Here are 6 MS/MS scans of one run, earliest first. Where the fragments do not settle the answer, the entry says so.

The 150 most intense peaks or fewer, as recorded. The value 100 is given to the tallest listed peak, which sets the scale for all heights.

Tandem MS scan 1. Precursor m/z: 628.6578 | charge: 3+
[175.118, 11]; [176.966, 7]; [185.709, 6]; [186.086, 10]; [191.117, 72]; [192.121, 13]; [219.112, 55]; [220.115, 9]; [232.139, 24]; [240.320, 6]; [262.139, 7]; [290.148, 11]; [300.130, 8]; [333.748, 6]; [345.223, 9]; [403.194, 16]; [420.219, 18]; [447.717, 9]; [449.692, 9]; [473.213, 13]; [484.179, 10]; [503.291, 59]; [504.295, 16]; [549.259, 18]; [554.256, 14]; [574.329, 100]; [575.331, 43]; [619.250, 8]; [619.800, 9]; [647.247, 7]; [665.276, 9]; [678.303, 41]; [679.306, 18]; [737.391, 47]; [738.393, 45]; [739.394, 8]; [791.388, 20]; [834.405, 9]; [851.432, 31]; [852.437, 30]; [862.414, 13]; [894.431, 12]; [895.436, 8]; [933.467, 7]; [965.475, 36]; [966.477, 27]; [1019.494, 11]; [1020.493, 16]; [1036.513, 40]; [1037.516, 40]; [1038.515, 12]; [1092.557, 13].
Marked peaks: 175.118: y1, 403.194: y4-NH3, 420.219: y4, 549.259: y5, 678.303: y6, 679.306: y6 M+1, 791.388: y7, 834.405: y16-NH3(2+), 862.414: y8, 933.467: y9, 1092.557: b11
Sequence: VVPQEQAPTAAIEEGSTR at M+1
Estimated confidence: probable, 90%
Could also be: none
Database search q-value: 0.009

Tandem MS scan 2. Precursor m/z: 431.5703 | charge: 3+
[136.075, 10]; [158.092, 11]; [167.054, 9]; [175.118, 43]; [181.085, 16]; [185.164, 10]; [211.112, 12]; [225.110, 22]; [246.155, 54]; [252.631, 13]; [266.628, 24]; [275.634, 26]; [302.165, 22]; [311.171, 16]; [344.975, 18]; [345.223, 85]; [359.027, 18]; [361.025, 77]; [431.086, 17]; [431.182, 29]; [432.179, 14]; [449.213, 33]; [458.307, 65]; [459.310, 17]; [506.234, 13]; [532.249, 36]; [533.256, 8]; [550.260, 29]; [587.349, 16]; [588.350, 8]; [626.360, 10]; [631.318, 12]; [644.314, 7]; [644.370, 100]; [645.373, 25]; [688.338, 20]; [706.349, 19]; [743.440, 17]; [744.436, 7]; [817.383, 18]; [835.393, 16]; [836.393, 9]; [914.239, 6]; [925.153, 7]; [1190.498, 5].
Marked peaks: 158.092: y1-NH3, 175.118: y1, 225.110: b4(2+), 246.155: y2, 266.628: b5-H2O(2+), 275.634: b5(2+), 345.223: y3, 449.213: b4, 458.307: y4, 459.310: y4 M+1, 532.249: b5-H2O, 533.256: b5-H2O M+1, 550.260: b5, 587.349: y5, 588.350: y5 M+1, 626.360: y6-H2O, 631.318: b6-H2O, 644.370: y6, 645.373: y6 M+1, 688.338: b7-H2O, 706.349: b7, 743.440: y7, 817.383: b8-H2O, 835.393: b8, 836.393: b8 M+1
Sequence: (+26.02)-EGVHTVGELVAR
Estimated confidence: probable, 85%
Could also be: none
Precursor mass error: +0.5 ppm
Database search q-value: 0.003

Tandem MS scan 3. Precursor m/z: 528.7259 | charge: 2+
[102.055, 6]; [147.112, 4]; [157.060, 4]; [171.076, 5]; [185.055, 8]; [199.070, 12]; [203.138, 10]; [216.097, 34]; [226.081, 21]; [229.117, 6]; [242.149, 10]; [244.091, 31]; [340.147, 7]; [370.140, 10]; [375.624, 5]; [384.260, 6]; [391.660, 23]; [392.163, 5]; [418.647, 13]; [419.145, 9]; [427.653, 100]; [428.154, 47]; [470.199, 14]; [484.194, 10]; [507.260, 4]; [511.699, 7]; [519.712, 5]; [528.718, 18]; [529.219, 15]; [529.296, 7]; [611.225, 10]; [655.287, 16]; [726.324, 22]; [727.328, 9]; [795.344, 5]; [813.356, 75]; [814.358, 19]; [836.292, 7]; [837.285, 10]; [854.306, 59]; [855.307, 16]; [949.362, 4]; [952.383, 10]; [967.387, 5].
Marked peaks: 102.055: immonium E, 203.138: y2, 216.097: a2, 226.081: b2-H2O, 229.117: internal VE, 244.091: b2, 340.147: y3, 655.287: y6, 726.324: y7, 727.328: y7 M+1, 795.344: y8-H2O, 813.356: y8, 814.358: y8 M+1, 836.292: b8-H2O, 837.285: b8-NH3, 854.306: b8, 855.307: b8 M+1, 967.387: b9
Sequence: NESASVEDLA + a sodium ion in place of a proton (+21.982 Da) (site open)
Estimated confidence: probable, 90%
Could also be: none

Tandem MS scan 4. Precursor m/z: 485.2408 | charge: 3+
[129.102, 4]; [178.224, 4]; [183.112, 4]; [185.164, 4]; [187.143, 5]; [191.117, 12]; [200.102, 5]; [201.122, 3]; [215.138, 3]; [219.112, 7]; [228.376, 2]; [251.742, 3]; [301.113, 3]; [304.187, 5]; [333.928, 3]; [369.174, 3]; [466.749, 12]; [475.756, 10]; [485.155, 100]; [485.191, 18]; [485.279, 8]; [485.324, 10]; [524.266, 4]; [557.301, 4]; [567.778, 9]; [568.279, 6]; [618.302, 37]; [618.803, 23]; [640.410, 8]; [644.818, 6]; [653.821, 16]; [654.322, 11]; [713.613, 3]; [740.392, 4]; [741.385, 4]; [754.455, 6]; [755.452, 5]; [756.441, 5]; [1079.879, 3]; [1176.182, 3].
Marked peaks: 191.117: a2, 219.112: b2, 304.187: y4(2+), 466.749: y7(2+), 524.266: y8(2+), 567.778: y9(2+), 568.279: y9(2+) M+1, 618.302: y10(2+), 618.803: y10(2+) M+1, 644.818: y11-H2O(2+), 653.821: y11(2+), 654.322: y11(2+) M+1
Sequence: FATSDLN(-17.03)DLYRR
Estimated confidence: likely, 70%
Could also be: none

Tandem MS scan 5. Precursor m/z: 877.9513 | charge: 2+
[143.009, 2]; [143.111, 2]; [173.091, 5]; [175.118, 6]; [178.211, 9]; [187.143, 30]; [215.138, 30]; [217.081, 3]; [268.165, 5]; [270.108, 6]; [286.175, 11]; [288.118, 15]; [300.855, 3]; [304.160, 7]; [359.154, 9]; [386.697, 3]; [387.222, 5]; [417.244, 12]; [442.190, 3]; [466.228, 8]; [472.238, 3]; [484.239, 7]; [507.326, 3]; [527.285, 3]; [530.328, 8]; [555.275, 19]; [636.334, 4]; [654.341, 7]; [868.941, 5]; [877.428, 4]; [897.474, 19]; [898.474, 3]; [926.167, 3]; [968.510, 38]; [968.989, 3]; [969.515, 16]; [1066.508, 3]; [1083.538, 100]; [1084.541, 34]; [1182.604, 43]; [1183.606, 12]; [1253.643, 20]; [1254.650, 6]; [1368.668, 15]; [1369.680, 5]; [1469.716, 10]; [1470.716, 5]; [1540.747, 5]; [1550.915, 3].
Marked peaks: 173.091: internal AT, 175.118: y1, 187.143: a2, 215.138: b2, 217.081: internal TD, 268.165: b3-H2O, 270.108: internal ATD-H2O, 286.175: b3, 288.118: internal ATD, 304.160: y2, 359.154: internal ATDA, 387.222: b4, 417.244: y3, 484.239: b5-H2O, 530.328: y4, 555.275: b6-H2O, 654.341: b7-H2O, 868.941: prec-H2O(2+), 897.474: y8, 898.474: y8 M+1, 968.510: y9, 969.515: y9 M+1, 1066.508: y10-NH3, 1083.538: y10, 1084.541: y10 M+1, 1182.604: y11, 1183.606: y11 M+1, 1253.643: y12, 1254.650: y12 M+1, 1368.668: y13, 1369.680: y13 M+1, 1469.716: y14, 1470.716: y14 M+1, 1540.747: y15
Sequence: TLATDAVDAN(-17.03)GNVIIER
Estimated confidence: unlikely, 35%
Could also be: TLATDAVDANGN(-17.03)VIIER [unlikely, 35%]
Too few site-determining ions to place the modification firmly.

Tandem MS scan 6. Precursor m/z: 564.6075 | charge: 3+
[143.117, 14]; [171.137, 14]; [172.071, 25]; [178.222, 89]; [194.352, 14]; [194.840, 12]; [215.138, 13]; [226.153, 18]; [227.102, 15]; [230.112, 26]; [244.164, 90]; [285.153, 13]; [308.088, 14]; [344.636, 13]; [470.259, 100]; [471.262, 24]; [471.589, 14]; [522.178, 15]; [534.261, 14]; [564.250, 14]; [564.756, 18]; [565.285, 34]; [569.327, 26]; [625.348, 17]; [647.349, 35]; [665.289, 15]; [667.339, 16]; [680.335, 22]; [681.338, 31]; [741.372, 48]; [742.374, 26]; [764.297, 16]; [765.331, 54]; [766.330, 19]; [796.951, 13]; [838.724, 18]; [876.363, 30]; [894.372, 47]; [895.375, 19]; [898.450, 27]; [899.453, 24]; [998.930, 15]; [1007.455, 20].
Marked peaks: 172.071: b2, 215.138: internal TL, 226.153: y2-H2O, 227.102: internal PE, 244.164: y2, 285.153: b3, 470.259: y4, 471.262: y4 M+1, 569.327: y5, 667.339: b7-H2O, 765.331: y7, 766.330: y7 M+1, 876.363: y8-H2O, 894.372: y8, 895.375: y8 M+1, 1007.455: y9
Sequence: NGLEGTLIEGDVPEPK + an aluminium ion in place of three protons (+23.958 Da) (site open)
Estimated confidence: probable, 90%
Could also be: none

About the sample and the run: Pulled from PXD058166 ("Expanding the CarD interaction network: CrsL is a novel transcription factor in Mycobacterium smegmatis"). The sample comes from Mycolicibacterium smegmatis. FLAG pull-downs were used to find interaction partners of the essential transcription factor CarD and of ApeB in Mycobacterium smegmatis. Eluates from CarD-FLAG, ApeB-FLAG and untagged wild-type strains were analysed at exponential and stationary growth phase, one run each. Experimental condition: material: cells; genotype: CarD-FLAG; treatment: anhydrotetracycline induction; dose: 1 ng/mL anhydrotetracycline; time: stationary phase (24 h); medium: Middlebrook 7H9 with 0.2% glycerol and 0.05% Tween 80; extract: anti-FLAG immunoprecipitation eluate. The protein sample was treated with trypsin for digestion. Mass spectrometer Orbitrap Fusion Lumos, fragmentation HCD.